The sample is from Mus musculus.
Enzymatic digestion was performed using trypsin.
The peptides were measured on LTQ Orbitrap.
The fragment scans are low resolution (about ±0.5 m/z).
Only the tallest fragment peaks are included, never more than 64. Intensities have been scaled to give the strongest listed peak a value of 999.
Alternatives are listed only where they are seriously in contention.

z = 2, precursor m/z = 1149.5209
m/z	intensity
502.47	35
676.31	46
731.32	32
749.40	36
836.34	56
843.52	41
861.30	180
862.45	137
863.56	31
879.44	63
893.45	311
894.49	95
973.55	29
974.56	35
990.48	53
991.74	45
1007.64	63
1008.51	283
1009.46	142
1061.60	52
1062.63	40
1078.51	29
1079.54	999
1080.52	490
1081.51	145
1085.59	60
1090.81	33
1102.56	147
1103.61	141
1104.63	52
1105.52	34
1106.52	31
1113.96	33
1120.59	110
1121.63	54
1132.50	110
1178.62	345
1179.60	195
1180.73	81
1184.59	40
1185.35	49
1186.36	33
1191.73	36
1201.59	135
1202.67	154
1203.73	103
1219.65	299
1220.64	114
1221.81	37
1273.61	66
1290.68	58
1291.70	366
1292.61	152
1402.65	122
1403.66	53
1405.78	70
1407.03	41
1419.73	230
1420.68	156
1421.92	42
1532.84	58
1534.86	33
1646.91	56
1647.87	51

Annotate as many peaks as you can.
502.47: y4, 676.31: y5, 749.40: b6-NH3, 836.34: y6, 861.30: b7-H2O, 879.44: b7, 893.45: y7, 894.49: y7 13C, 1007.64: b8, 1008.51: y8, 1009.46: y8 13C, 1061.60: y9-H2O, 1062.63: y9-H2O 13C, 1079.54: y9, 1080.52: y9 13C, 1102.56: b9-H2O, 1120.59: b9, 1121.63: b9 13C, 1178.62: y10, 1179.60: y10 13C, 1191.73: a10, 1201.59: b10-H2O, 1202.67: b10-NH3, 1203.73: b10-NH3 13C, 1219.65: b10, 1220.64: b10 13C, 1290.68: b11, 1291.70: y11, 1292.61: y11 13C, 1402.65: y12-NH3, 1403.66: y12-NH3 13C, 1405.78: b12, 1419.73: y12, 1420.68: y12 13C, 1532.84: y13, 1646.91: y14, 1647.87: y14 13C

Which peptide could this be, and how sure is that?
- EYTEENIQLVADGC[+57.0215]C[+71.0371]NLQK | 85%

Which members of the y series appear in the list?
y4, y5, y6, y7, y8, y9, y10, y11, y12, y13 and y14.